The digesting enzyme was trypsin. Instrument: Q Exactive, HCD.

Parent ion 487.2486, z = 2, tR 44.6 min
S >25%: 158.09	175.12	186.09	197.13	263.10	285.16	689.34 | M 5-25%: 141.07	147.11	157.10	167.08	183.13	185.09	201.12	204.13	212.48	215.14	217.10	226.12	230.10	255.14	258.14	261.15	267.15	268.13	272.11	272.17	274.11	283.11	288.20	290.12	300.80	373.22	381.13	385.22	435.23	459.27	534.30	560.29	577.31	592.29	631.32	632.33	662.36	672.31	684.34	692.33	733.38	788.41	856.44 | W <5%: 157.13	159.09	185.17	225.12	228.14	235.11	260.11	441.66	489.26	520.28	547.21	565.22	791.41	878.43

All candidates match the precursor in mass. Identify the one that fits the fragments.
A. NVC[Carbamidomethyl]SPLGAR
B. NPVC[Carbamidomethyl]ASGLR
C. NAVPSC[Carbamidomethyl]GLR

C

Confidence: 99%
Annotation: 158.09 a2, 175.12 y1, 186.09 b2, 267.15 b3-H2O, 268.13 b3-NH3, 285.16 b3, 288.20 y2, 592.29 y5, 672.31 y6-NH3, 689.34 y6, 788.41 y7